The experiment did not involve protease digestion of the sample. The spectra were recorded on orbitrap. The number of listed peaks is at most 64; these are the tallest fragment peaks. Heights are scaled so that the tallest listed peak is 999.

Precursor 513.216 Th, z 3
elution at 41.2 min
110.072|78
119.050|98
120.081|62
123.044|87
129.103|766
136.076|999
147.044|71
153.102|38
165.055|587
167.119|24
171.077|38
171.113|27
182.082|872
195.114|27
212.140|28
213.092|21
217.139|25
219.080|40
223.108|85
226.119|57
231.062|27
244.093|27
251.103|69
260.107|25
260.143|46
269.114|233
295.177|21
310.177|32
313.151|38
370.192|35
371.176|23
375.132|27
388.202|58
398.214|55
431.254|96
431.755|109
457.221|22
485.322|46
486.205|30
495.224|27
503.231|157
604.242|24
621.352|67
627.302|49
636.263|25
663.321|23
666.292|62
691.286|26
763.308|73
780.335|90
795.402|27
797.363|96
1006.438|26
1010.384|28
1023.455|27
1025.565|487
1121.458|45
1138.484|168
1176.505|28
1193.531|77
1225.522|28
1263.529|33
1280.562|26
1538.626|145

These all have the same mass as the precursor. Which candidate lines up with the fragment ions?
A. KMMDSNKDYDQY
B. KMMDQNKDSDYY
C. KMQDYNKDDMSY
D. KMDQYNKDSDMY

C, peptide KMQDYNKDDMSY. Matched b and y ions: 2 for A, 2 for B, 9 for C and 7 for D.

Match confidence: 99%
Peaks accounted for: 136.076: immonium Y, 182.082: y1, 219.080: int(MS), 231.062: int(DD), 244.093: int(QD), 251.103: y2-H2O, 260.107: int(MQ), 260.143: b2, 269.114: y2, 370.192: b3-H2O, 371.176: b3-NH3, 375.132: int(MQD), 388.202: b3, 486.205: b4-NH3, 503.231: b4, 666.292: b5, 763.308: b6-NH3, 780.335: b6, 1006.438: b8-NH3, 1023.455: b8, 1121.458: b9-NH3, 1138.484: b9